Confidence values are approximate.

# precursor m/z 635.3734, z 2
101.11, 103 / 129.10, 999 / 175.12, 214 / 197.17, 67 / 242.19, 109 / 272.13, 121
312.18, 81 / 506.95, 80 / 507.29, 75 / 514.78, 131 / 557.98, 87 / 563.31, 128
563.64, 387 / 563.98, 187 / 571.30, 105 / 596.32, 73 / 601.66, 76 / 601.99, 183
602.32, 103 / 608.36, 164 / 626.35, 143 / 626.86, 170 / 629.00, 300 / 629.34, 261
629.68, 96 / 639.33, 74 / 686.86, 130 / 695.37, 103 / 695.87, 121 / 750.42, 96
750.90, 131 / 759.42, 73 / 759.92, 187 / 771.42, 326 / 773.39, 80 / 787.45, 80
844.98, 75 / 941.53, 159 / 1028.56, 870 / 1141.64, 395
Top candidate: KLSGLYGTFKR
ID confidence: confident, 99%
Lower-ranked matches: none
Mods: none
Formula: C59H96N16O15
Monoisotopic mass: 1268.7241 Da
Precursor error: +6.4 ppm
From protein: Mitochondrial-processing peptidase subunit beta (DEACI_0968, A0A8S0W9E5)
Measured neutral mass: 1268.732 Da
Order taken from the database: G4-L5, G7-K10
Peak labels: [(101.11, "a1+"), (175.12, "y1+"), (242.19, "b2+"), (514.78, "y9++"), (608.36, "y5+"), (626.86, "prec-NH3++"), (771.42, "y6+"), (941.53, "y8+"), (1028.56, "y9+"), (1141.64, "y10+")]

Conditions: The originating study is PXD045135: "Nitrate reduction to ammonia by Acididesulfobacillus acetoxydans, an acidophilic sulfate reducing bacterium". Organism: Acididesulfobacillus acetoxydans. Sample conditions: strain: DSM 29876; material: cells; medium: anoxic basal medium with glycerol and yeast extract; time: mid-exponential phase; treatment: sulfate as electron acceptor (20 mM sulfate). The enzyme used for digestion was trypsin. These are HCD spectra acquired on Orbitrap Exploris 480.